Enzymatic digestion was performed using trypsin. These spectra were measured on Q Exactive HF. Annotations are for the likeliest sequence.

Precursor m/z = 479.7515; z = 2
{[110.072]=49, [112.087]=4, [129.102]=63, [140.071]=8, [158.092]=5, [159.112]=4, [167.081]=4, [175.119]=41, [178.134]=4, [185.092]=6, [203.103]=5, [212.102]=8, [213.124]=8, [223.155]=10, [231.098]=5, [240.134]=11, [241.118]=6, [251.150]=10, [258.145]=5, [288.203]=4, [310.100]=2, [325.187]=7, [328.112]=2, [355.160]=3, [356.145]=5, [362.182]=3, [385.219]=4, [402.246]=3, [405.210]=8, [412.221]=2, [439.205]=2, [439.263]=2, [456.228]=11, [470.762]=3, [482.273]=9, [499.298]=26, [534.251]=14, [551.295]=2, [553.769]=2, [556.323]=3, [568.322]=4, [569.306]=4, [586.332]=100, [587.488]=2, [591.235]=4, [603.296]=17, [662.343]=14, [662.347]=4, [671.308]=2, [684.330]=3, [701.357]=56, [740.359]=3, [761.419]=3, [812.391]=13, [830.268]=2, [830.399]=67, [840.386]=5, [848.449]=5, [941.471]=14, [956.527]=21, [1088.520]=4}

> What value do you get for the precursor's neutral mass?
957.488 Da [(m/z − 1.00728) × 2].

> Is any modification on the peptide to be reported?
No reportable modification.

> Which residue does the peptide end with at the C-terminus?
R, that is, arginine.

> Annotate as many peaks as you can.
y1 175.119
y2 288.203
y3 402.246
y4 499.298
y5 586.332
y6 701.357
y7 830.399
b2 258.145
y1-17 158.092
y3-17 385.219
y4-17 482.273
y5-18 568.322
y5-17 569.306
y6-17 684.330
y7-18 812.391
b2-18 240.134
b2-17 241.118
b3-18 355.160
b3-17 356.145
internal SP-18 167.081
internal SP 185.092
internal PN 212.102
internal PNL 325.187
internal SPNL 412.221
immonium R-17 112.087

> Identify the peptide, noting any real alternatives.
* KEDSPNLR | 99%

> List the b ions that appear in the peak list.
b2.

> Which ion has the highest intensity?
Peak at m/z 586.332, assigned y5: the last 5 residues (SPNLR), charge 1+.

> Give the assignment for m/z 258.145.
Ion: b2. m/z: 258.145. Corresponds to the first 2 residues (KE), charge 1+.

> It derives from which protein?
Glutathione S-transferase omega-1 (Gsto1, O09131), residues 136 to 143.